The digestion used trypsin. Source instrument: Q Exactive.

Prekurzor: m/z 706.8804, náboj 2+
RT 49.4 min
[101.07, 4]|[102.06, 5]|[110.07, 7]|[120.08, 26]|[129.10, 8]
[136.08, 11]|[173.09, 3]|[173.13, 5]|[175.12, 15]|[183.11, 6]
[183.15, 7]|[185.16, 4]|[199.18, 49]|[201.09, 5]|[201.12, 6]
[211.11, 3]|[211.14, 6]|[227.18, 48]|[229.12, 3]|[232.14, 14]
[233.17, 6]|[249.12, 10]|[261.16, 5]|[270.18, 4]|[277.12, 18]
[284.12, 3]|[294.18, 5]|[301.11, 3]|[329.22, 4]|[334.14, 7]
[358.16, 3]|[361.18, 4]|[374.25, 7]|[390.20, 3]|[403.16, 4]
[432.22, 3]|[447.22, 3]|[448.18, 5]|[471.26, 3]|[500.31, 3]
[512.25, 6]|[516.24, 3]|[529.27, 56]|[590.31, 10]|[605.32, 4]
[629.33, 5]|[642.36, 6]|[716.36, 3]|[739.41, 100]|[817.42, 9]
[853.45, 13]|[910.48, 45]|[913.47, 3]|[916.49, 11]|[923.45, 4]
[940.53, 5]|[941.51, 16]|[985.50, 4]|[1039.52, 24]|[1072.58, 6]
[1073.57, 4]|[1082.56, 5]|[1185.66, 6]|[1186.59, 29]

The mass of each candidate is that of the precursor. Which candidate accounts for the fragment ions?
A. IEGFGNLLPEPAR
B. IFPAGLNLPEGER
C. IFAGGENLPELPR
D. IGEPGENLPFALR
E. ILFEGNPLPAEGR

Option E. Number of matched b and y ions: 3 for A, 3 for B, 2 for C, 1 for D and 13 for E.

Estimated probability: 0.99
Peak identities: 175.12 (y1), 232.14 (y2), 361.18 (y3), 432.22 (y4), 529.27 (y5), 642.36 (y6), 739.41 (y7), 853.45 (y8), 910.48 (y9), 1039.52 (y10), 1186.59 (y11), 227.18 (b2), 374.25 (b3), 512.25 (y5-NH3), 447.22 (y9-NH3²⁺), 199.18 (a2), 173.09 (int. AE-CO), 183.15 (int. PL-CO), 201.09 (int. AE), 211.14 (int. PL), 233.17 (int. LF-CO), 249.12 (int. FE-CO), 261.16 (int. LF), 277.12 (int. FE), 301.11 (int. EGN), 334.14 (int. FEG), 390.20 (int. LFE), 102.06 (imm. E), 120.08 (imm. F)
Probably co-isolated: IILGVVTADAGQVR (2+), giving 716.36 (y7), 817.42 (y8), 916.49 (y9), 1072.58 (y11), 1185.66 (y12)